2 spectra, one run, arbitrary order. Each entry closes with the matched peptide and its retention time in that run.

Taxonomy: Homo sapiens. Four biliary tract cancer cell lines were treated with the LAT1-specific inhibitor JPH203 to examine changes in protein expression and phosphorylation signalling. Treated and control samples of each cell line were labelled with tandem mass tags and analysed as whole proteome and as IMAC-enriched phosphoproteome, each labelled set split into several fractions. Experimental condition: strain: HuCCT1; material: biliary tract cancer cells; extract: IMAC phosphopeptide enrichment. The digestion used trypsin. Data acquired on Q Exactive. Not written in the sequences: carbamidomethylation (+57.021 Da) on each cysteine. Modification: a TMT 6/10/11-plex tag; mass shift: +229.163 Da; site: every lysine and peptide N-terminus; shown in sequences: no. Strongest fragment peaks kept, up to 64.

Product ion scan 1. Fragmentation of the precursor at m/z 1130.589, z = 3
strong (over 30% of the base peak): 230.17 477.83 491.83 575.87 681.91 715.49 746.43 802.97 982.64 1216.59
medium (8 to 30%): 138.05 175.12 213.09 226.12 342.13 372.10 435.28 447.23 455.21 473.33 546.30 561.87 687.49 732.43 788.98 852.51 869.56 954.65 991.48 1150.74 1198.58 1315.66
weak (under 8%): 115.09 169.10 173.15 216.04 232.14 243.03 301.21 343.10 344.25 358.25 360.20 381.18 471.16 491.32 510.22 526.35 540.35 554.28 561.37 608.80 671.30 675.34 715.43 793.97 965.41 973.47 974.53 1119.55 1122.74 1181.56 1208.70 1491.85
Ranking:
* AGKPGLPAPDELVY(+79.97)QVPQSTQEVSGAGR [99%]
Fragment ions: 175.12: y1, 232.14: y2, 360.20: y4, 447.23: y5, 546.30: y6, 675.34: y7, 991.48: y10, 1119.55: y11, 1216.59: y12, 608.80: y12(2+), 1315.66: y13, 301.21: b1, 715.49: b3, 358.25: b3(2+), 869.56: b5, 435.28: b5(2+), 982.64: b6, 491.83: b6(2+), 540.35: b7(2+), 1150.74: b8, 575.87: b8(2+), 681.91: b10(2+), 1491.85: b11, 746.43: b11(2+), 802.97: b12(2+), 852.51: b13(2+), 973.47: y10-H2O, 1198.58: y12-H2O, 793.97: b12-H2O(2+), 687.49: a3, 954.65: a6, 1122.74: a8, 169.10: PA internal, 213.09: PD internal, 226.12: PQ internal, 342.13: PDE internal, 343.10: VY(+79.97) internal, 372.10: Y(+79.97)Q internal, 381.18: PAPD internal, 455.21: PDEL internal, 471.16: VY(+79.97)Q internal, 510.22: PAPDE internal, 554.28: PDELV internal, 671.30: PQSTQE internal, 216.04: Y(ph) immonium, 230.17: tag ion
Recorded at 80.2 min

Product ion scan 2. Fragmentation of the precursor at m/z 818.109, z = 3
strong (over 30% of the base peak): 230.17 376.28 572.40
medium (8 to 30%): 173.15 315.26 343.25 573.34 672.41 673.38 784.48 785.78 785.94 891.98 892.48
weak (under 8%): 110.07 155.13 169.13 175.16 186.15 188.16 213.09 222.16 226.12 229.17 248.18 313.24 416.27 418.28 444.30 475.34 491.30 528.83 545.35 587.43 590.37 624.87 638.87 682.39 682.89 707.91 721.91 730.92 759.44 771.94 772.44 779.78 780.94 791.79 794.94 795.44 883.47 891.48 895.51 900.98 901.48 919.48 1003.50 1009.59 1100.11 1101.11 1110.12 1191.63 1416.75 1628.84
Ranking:
* ITEVSCKS(+79.97)PQPDPVK [99%]
Fragment ions: 376.28: y1, 475.34: y2, 572.40: y3, 784.48: y5, 1009.59: y7, 343.25: b1, 444.30: b2, 573.34: b3, 672.41: b4, 759.44: b5, 919.48: b6, 638.87: b7(2+), 895.51: y6-NH3, 673.38: b8-H3PO4(2+), 721.91: b9-H3PO4(2+), 785.94: b10-H3PO4(2+), 891.98: b12-H3PO4(2+), 315.26: a1, 545.35: a3, 891.48: a6, 213.09: PD internal, 226.12: PQ internal, 230.17: tag ion, 892.48: b12-H3PO4(2+) M+1
Recorded at 62.7 min